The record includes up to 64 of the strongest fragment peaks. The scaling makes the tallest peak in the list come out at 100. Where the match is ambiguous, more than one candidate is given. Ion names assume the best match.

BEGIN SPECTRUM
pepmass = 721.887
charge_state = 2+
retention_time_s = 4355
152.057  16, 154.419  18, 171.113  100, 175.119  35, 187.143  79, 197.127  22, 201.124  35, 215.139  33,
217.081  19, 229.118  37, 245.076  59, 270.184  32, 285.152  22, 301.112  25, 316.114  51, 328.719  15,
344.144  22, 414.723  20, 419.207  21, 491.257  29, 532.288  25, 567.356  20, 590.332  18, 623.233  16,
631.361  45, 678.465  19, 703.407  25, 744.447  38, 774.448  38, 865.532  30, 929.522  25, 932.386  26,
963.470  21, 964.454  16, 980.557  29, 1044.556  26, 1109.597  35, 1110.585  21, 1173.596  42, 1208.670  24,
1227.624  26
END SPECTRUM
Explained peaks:
* 419.207 = y3 +RPM(ox)
* 532.288 = y4 +I
* 631.361 = y5 +V
* 744.447 = y6 +I
* 929.522 = y8 +GQ
* 1044.556 = y9 +D
* 1173.596 = y10 +E
* 171.113 = b2 +AV
* 270.184 = b3 +V
* 865.532 = y8-CH4SO
* 980.557 = y9-CH4SO
* 1109.597 = y10-CH4SO
* 1208.670 = y11-CH4SO
* 301.112 = internal-DGQ
* 344.144 = internal-VED
Leading candidate: AVVEDGQIVIRPM(ox) (leaning, 75%); or AVVEDGQIVIRP(ox)M (doubtful, 20%)
Too few site-determining ions to place the modification firmly.
Source protein: Dihydrolipoyllysine-residue succinyltransferase component of 2-oxoglutarate dehydrogenase complex (sucB, Q1LLP8)
Neutral mass: 1441.759 Da

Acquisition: Taxon: Cupriavidus metallidurans CH34. Experimental condition: medium: Tris-buffered mineral salt medium with sodium gluconate. Digested with trypsin. MS instrument: Orbitrap Exploris 480 | fragmentation: HCD.